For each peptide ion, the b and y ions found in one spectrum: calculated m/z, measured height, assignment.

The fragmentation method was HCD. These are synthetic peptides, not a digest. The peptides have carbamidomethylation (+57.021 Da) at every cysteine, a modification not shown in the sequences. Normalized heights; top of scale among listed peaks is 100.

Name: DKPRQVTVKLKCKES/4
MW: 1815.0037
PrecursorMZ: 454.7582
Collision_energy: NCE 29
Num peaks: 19
106.050 12 y1
235.092 1 y2
244.129 4 b2
363.187 2 y3
382.702 3 y6^2
397.897 1 y10^3
413.233 1 b7^2
446.750 2 y7^2
492.617 1 y12^3
496.284 2 y8^2
523.218 3 y4
524.968 100 y13^3
526.814 2 b9^2
527.980 3 b13^3
546.808 5 y9^2
570.994 6 b14^3
596.342 2 y10^2
651.313 4 y5
764.397 2 y6

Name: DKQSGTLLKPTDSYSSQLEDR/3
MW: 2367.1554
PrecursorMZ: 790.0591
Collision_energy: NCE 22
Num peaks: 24
175.119 8 y1
244.129 36 b2
372.188 13 b3
459.220 7 b4
516.241 35 b5
585.330 8 b11^2
642.843 52 b12^2
686.359 14 b13^2
699.313 93 y12^2
730.373 7 b7
747.363 13 y6
763.360 45 y13^2
767.891 62 b14^2
811.407 15 b15^2
834.395 35 y7
843.457 38 b8
876.444 13 y15^2
955.479 35 y17^2
971.552 33 b9
998.995 91 y18^2
1063.024 100 y19^2
1084.491 27 y9
1097.529 14 b20^2
1397.618 15 y12

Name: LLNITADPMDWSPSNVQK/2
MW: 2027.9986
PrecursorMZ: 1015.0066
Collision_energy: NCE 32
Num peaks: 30
147.113 4 y1
227.175 31 b2
275.171 8 y2
341.218 100 b3
374.240 5 y3
454.302 11 b4
488.283 5 y4
555.350 7 b5
575.315 3 y5
596.277 1 y10^2
626.387 4 b6
644.803 4 y11^2
672.367 67 y6
702.317 1 y12^2
741.414 8 b7
759.400 29 y7
788.359 1 y14^2
844.901 1 y15^2
945.479 18 y8
1060.506 7 y9
1084.534 1 b10
1191.546 3 y10
1270.614 3 b11
1288.599 56 y11
1357.646 1 b12
1403.626 14 y12
1474.663 11 y13
1575.711 16 y14
1688.795 2 y15
1802.838 1 y16

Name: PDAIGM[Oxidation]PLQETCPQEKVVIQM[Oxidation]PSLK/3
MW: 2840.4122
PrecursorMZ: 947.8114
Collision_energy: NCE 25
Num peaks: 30
147.113 3 y1
213.087 12 b2
284.124 45 b3
397.208 29 b4
444.282 16 y4
454.230 8 b5
579.849 4 y10^2
591.317 5 y5
601.265 41 b6
719.376 7 y6
756.926 15 y13^2
811.402 4 b8
832.460 13 y7
836.942 8 y14^2
887.466 7 y15^2
931.528 13 y8
939.460 19 b9
951.987 13 y16^2
955.953 12 b17^2
1005.487 6 b18^2
1016.016 11 y17^2
1030.597 7 y9
1068.503 7 b10
1072.558 4 y18^2
1121.084 100 y19^2
1158.692 4 y10
1194.602 9 y20^2
1223.113 43 y21^2
1279.655 6 y22^2
1329.581 7 b12

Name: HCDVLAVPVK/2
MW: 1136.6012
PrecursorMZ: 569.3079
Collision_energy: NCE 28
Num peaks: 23
147.113 24 y1
246.181 5 y2
298.097 25 b2
313.142 1 b5^2
343.234 100 y3
348.660 5 b6^2
398.195 8 b7^2
413.124 6 b3
442.302 6 y4
446.721 4 b8^2
496.255 1 b9^2
500.778 3 y9^2
512.192 8 b4
513.340 4 y5
625.276 6 b5
626.424 4 y6
696.313 21 b6
725.492 3 y7
795.382 39 b7
840.519 11 y8
892.435 1 b8
991.503 4 b9
1000.550 16 y9

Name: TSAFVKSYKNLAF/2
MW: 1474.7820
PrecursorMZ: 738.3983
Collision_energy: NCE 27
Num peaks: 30
166.086 17 y1
189.087 34 b2
237.123 22 y2
260.124 46 b3
350.207 6 y3
407.193 61 b4
464.250 3 y4
485.771 4 y8^2
506.261 43 b5
506.777 11 b9^2
535.306 6 y9^2
563.798 28 b10^2
592.345 13 y5
608.840 18 y10^2
620.340 60 b11^2
634.356 7 b6
644.358 28 y11^2
655.859 100 b12^2
687.874 12 y12^2
721.388 18 b7
755.409 14 y6
842.441 31 y7
884.451 17 b8
970.536 61 y8
1012.546 18 b9
1069.604 31 y9
1126.589 10 b10
1216.672 8 y10
1239.673 8 b11
1287.710 6 y11